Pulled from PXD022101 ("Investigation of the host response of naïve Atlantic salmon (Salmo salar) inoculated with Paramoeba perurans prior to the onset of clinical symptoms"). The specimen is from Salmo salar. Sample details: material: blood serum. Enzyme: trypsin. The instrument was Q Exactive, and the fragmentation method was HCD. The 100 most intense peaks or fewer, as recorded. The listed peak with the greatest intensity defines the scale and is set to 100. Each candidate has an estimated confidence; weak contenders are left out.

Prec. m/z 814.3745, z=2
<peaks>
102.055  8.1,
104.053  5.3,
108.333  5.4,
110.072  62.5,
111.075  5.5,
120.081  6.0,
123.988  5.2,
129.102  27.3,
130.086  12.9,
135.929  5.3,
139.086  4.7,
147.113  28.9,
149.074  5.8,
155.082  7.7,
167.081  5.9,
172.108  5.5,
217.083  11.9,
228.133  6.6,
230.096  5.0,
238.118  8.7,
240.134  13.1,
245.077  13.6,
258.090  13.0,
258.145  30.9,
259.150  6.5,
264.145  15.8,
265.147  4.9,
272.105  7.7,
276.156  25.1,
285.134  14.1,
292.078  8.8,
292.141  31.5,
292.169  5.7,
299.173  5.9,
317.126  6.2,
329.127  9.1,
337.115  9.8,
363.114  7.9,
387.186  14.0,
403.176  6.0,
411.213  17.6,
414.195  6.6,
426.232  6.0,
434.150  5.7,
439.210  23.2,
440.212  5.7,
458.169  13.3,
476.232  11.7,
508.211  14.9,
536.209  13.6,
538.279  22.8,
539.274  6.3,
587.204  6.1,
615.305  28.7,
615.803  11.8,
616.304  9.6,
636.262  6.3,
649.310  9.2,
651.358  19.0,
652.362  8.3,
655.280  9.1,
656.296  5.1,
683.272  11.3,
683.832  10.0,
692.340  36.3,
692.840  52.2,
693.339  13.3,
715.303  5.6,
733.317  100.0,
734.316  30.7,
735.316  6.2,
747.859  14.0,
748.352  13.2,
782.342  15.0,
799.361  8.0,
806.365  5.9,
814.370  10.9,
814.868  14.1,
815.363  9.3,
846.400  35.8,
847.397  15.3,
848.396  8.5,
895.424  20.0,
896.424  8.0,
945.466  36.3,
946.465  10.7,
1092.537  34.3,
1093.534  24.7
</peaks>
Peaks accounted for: 147.113 -> y1 +K; 276.156 -> y2 +E; 476.232 -> y4 +AE; 636.262 -> y5 +C(cam); 733.317 -> y6 +P; 846.400 -> y7 +L; 945.466 -> y8 +V; 1092.537 -> y9 +F; 615.305 -> y10 2+ +H; 692.340 -> y12 2+ +PG; 245.077 -> b2 +DE; 536.209 -> b5 +PGH; 683.272 -> b6 +F; 782.342 -> b7 +V; 895.424 -> b8 +L; 129.102 -> y1-H2O; 130.086 -> y1-NH3; 258.145 -> y2-H2O; 387.186 -> y3-H2O; 715.303 -> y6-H2O; 683.832 -> y12-NH3 2+; 747.859 -> y13-H2O 2+; 439.210 -> b8-H2O 2+; 217.083 -> a2; 508.211 -> a5; 655.280 -> a6; 814.370 -> p 2+; 155.082 -> internal PG; 230.096 -> internal PC(cam)-CO; 258.090 -> internal PC(cam); 285.134 -> internal HF; 292.141 -> internal PGH; 329.127 -> internal PC(cam)A; 458.169 -> internal PC(cam)AE; 538.279 -> internal PGHFV; 651.358 -> internal PGHFVL; 102.055 -> imm. E; 110.072 -> imm. H; 120.081 -> imm. F; 111.075 -> imm. H iso1; 259.150 -> y2-H2O iso1; 615.803 -> y10 2+ iso1; 616.304 -> y10 2+ iso2; 652.362 -> internal PGHFVL iso1; 692.840 -> y12 2+ iso1; 693.339 -> y12 2+ iso2; 734.316 -> y6 iso1; 735.316 -> y6 iso2; 814.868 -> p 2+ iso1; 815.363 -> p 2+ iso2; 847.397 -> y7 iso1; 848.396 -> y7 iso2; 896.424 -> b8 iso1; 946.465 -> y8 iso1; 1093.534 -> y9 iso1
Plausible peptides: {"DEPGHFVLPC(cam)AEEK": "very strong"}
PTMs: carbamidomethylation on C10
Calculated monoisotopic mass: 1626.7348 Da
Intensity explained: 81%
Cleavages seen: 10 of 13
From protein: Albumin 2 (alb2, Q03156)
Neutral mass: 1626.734 Da
Order taken from the database: D1-E2, P3-G4, A11-E12